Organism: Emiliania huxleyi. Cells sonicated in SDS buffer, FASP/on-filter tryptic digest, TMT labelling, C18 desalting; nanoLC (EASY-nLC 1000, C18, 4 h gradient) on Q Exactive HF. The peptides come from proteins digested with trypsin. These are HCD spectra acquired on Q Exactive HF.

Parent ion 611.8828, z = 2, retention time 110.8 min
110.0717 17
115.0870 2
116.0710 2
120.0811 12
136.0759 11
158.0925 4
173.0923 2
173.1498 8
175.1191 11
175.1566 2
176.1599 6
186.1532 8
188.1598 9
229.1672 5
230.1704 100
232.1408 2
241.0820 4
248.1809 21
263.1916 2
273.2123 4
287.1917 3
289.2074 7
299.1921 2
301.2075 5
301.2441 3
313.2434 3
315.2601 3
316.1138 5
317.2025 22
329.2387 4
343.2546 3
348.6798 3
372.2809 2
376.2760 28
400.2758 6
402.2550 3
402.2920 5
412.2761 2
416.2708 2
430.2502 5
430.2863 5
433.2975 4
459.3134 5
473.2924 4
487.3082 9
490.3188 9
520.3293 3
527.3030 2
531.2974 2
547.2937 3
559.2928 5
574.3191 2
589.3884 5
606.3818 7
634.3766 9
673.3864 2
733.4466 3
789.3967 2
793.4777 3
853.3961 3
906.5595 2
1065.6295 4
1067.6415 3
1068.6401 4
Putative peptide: (+229.16)-SLGFVNK(+229.16) 99%
Molecular formula: C51[13C]8H97N11[15N]2O14
Calculated monoisotopic mass: 1221.7487 Da
Precursor error: +1.9 ppm
Explained intensity: 53%
Bonds covered: 6 of 6
Precursor neutral mass: 1221.751 Da
Fragment matches: imm. F 120.0811; tag ion 230.1704; a1 289.2074; b1 317.2025; y1 376.2760; a2 402.2920; b2-H2O 412.2761; b2 430.2863; a3 459.3134; y2-NH3 473.2924; b3 487.3082; y2 490.3188; y3 589.3884; a4 606.3818; b4 634.3766; b5 733.4466; y5 793.4777; y6 906.5595